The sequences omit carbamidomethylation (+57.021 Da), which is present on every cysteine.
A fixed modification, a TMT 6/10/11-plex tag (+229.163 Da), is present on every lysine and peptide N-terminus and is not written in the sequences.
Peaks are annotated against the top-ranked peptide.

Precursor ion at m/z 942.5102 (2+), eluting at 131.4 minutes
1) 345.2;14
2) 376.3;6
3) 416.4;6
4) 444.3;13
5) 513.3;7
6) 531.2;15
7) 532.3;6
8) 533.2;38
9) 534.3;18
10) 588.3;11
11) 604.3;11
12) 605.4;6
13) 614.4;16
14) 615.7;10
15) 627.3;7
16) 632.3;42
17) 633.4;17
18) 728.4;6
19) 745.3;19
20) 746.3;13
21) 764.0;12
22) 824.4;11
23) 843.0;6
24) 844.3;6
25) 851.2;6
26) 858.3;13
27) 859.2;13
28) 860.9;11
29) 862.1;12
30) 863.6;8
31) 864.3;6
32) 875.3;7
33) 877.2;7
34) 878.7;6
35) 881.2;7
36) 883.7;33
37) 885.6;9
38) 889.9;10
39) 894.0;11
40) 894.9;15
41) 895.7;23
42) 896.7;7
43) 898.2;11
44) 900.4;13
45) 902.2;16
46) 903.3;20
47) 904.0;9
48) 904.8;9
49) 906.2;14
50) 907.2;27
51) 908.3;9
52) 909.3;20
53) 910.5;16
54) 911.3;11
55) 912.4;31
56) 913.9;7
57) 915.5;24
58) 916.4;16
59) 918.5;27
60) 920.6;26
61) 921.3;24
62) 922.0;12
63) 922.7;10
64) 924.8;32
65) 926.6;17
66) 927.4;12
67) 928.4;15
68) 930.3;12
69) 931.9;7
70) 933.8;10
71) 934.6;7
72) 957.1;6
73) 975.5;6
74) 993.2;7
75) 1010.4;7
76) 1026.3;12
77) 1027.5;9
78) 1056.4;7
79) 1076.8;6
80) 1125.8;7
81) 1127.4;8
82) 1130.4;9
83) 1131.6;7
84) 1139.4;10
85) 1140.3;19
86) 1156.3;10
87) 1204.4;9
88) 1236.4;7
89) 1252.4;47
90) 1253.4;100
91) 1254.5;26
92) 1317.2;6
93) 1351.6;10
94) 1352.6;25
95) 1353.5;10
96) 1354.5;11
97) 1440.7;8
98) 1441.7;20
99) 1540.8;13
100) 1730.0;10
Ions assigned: 533.2 = y4, 745.3 = y6 +PD, 858.3 = y7 +L, 1252.4 = y11, 1440.7 = y13 +ST, 345.2 = b1 +D, 444.3 = b2 +V, 531.2 = b3 +S, 632.3 = b4 +T, 1351.6 = b11, 728.4 = y6-17, 513.3 = b3-18, 416.4 = a2, 604.3 = a4, 933.8 = precursor-18^2+, 532.3 = b3 iso1, 534.3 = y4 iso1, 633.4 = b4 iso1
Rank 1: DVSTPPTVLPDNFPR - very high, 99%
Modifications: only the fixed ones
Chemical formula: C82[13C]4H135N20[15N]O26
Matched intensity: 21%
Bond coverage: 7 of 14
Source protein: Insulin-like growth factor 2 (IGF2, P01344)
Organism: Homo sapiens
Measured neutral mass: 1883.006 Da
Order not shown by the fragments: P5-V8, P10-D11, N12-R15

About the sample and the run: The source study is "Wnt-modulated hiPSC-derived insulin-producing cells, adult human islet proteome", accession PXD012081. The material is from Homo sapiens. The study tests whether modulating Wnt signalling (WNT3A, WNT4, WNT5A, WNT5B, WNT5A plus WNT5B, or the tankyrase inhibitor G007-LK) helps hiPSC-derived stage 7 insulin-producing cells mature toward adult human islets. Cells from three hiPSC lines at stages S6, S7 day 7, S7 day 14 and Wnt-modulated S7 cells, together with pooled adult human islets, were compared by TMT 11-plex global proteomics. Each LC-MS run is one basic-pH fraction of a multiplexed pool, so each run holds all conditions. Conditions of this sample: run type: fraction series; material: hiPSC-derived pancreatic endocrine cells and adult pancreatic islets (mixed in TMT pool); extract: basic pH reversed-phase peptide fraction. Peptides were produced with trypsin as the protease. Instrument used: Orbitrap Fusion. Fragmentation used: CID. The fragment scans are low resolution (about ±0.5 m/z).